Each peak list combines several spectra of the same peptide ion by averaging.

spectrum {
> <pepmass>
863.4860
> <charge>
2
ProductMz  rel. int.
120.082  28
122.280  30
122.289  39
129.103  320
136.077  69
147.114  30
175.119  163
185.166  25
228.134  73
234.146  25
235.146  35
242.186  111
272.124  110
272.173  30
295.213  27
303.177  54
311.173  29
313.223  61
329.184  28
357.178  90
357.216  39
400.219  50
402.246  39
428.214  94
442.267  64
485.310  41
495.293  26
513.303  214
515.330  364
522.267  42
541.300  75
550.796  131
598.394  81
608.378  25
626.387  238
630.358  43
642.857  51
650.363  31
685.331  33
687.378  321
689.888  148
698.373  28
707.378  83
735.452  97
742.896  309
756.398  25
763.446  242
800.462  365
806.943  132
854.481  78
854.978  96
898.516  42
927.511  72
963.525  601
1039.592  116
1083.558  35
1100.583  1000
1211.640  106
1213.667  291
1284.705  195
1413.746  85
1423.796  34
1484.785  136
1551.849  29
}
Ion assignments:
- 175.119: y1 +R
- 303.177: y2 +Q
- 402.246: y3 +V
- 515.330: y4 +L
- 630.358: y5 +D
- 687.378: y6 +G
- 800.462: y7 +I
- 963.525: y8 +Y
- 1100.583: y9 +H
- 550.796: y9 2+
- 1213.667: y10 +I
- 1284.705: y11 +A
- 642.857: y11 2+
- 1413.746: y12 +E
- 707.378: y12 2+
- 1484.785: y13 +A
- 742.896: y13 2+
- 806.943: y14 2+ +K
- 242.186: b2 +LK
- 313.223: b3 +A
- 442.267: b4 +E
- 513.303: b5 +A
- 626.387: b6 +I
- 763.446: b7 +H
- 1039.592: b9 +YI
- 1211.640: b11 +GD
- 1423.796: b13 +LV
- 1551.849: b14 +Q
- 1083.558: y9-NH3
- 698.373: y12-H2O 2+
- 295.213: b3-H2O
- 495.293: b5-H2O
- 608.378: b6-H2O
- 485.310: a5
- 598.394: a6
- 735.452: a7
- 854.481: prec-H2O 2+
- 854.978: prec-NH3 2+
- 228.134: VQ internal
- 272.124: AEA internal
- 311.173: KAE-H2O internal
- 329.184: KAE internal
- 400.219: KAEA internal
- 136.077: immonium Y
Candidates, best first:
#1 LKAEAIHYIGDLVQR (0.99)
Molecular formula: C78H128N22O22 | Calculated mass: 1724.9574 Da | Cleavages seen: 14 of 14 | Protein: DNA-directed RNA polymerase subunit alpha (rpoA, P0A7Z4) | Order not shown by the fragments: none

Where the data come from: The origin of the sample is Escherichia coli. Fragmentation: HCD.